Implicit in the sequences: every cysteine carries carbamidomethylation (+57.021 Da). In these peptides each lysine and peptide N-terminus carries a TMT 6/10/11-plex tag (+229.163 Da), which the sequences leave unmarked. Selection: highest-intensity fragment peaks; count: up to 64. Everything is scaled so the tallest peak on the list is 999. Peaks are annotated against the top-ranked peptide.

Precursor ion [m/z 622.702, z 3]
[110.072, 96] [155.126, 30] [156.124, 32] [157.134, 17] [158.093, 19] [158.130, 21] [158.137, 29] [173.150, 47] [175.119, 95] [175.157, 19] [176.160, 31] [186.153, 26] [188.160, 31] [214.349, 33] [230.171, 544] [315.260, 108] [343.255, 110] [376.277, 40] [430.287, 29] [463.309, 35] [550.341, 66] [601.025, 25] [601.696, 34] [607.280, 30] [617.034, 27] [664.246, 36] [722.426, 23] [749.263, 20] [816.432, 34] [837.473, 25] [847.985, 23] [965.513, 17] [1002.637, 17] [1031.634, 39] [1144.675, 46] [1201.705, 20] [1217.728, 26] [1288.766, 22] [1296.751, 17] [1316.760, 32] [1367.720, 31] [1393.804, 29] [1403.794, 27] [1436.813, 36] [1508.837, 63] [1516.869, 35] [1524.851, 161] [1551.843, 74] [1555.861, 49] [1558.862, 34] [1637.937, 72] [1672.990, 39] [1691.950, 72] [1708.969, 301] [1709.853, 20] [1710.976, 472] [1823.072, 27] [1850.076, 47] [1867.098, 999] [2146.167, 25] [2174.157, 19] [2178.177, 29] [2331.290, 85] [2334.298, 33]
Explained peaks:
376.277,y1
463.309,y2
550.341,y3
722.426,y5
965.513,y7
1436.813,y10
343.255,b1
430.287,b2
1144.675,b7
1316.760,b9
1403.794,b10
315.260,a1
1288.766,a9
230.171,cleaved tag
Top hit: ISGGKENTASSK
Match probability: 0.90
PTMs: only the fixed ones; Elemental formula: C71[13C]12H143N18[15N]3O26; Calculated monoisotopic mass: 1865.0827 Da; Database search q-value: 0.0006; Organism: Homo sapiens; Observed mass: 1865.084 Da; Order not fixed by the main ion series: G3-K5, E6-N7, T8-A9

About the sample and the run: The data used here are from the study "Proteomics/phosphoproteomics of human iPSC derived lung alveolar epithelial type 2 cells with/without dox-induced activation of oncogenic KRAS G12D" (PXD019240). Source organism: Homo sapiens. Sample details: strain: iPSC line with NKX2-1 GFP and SFTPC tdTomato reporters; material: iPSC-derived alveolar epithelial type 2 cells; genotype: doxycycline-inducible KRAS G12D in AAVS1; extract: whole proteome; tmt mix: doxycycline vs vehicle. The proteins had been digested by trypsin. What were the spectra measured on? Q Exactive HF-X. Charge deconvolution was applied to those fragments whose charge was readable.